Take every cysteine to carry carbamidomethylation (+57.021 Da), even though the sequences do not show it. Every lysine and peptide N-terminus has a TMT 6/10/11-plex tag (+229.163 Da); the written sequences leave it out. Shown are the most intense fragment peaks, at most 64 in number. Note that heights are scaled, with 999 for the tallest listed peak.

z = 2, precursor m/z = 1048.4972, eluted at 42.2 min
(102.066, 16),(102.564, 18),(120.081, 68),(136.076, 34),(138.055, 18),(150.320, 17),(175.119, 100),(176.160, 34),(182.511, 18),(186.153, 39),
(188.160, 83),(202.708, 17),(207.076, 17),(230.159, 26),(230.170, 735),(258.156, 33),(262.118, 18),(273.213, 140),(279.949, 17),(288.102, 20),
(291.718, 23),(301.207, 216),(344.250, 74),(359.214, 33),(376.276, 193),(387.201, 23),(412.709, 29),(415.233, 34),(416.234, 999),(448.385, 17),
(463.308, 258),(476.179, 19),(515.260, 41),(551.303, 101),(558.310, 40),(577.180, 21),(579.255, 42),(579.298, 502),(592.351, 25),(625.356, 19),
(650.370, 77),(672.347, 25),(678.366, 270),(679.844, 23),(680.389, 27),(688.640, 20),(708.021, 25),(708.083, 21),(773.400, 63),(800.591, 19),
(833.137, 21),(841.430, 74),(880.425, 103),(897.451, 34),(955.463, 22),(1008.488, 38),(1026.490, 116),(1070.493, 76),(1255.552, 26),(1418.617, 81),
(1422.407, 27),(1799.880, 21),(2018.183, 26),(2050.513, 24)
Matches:
#1 ADYVYNDEW(diox)SESK | 0.90
Formula: C87[13C]8H136N18[15N]2O33
Monoisotopic mass: 2094.9788 Da
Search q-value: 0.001
From protein: Isoform 3 of Titin (Ttn, A2ASS6-3)
Residues: 3627-3639
Fragment ions:
(102.066, 16) "n/a",(102.564, 18) "n/a",(120.081, 68) "n/a",(136.076, 34) "Imm-Y",(138.055, 18) "n/a",(150.320, 17) "n/a",(175.119, 100) "n/a",(176.160, 34) "n/a",(182.511, 18) "n/a",(186.153, 39) "n/a",
(188.160, 83) "n/a",(202.708, 17) "n/a",(207.076, 17) "n/a",(230.159, 26) "n/a",(230.170, 735) "whole tag",(258.156, 33) "n/a",(262.118, 18) "n/a",(273.213, 140) "a1",(279.949, 17) "n/a",(288.102, 20) "n/a",
(291.718, 23) "n/a",(301.207, 216) "b1",(344.250, 74) "n/a",(359.214, 33) "n/a",(376.276, 193) "y1",(387.201, 23) "n/a",(412.709, 29) "n/a",(415.233, 34) "n/a",(416.234, 999) "b2",(448.385, 17) "n/a",
(463.308, 258) "y2",(476.179, 19) "n/a",(515.260, 41) "n/a",(551.303, 101) "a3",(558.310, 40) "n/a",(577.180, 21) "n/a",(579.255, 42) "n/a",(579.298, 502) "b3",(592.351, 25) "y3",(625.356, 19) "n/a",
(650.370, 77) "a4",(672.347, 25) "n/a",(678.366, 270) "b4",(679.844, 23) "n/a",(680.389, 27) "n/a",(688.640, 20) "n/a",(708.021, 25) "n/a",(708.083, 21) "n/a",(773.400, 63) "n/a",(800.591, 19) "n/a",
(833.137, 21) "n/a",(841.430, 74) "b5",(880.425, 103) "y5-17",(897.451, 34) "y5",(955.463, 22) "b6",(1008.488, 38) "y6-18",(1026.490, 116) "y6",(1070.493, 76) "b7",(1255.552, 26) "y8",(1418.617, 81) "y9",
(1422.407, 27) "n/a",(1799.880, 21) "n/a",(2018.183, 26) "n/a",(2050.513, 24) "n/a"

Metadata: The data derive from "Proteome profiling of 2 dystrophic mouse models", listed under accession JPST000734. Taxonomy: Mus musculus. Sample conditions: strain: C57BL/6 background; material: tibialis anterior muscle; health: mixed: healthy and Duchenne muscular dystrophy models; multiplexed genotypes: wild type, mdx, mdx52 (3 mice each); fraction: IEF fraction 11. Cleaved with trypsin. MS/MS on Q Exactive, fragmentation by HCD.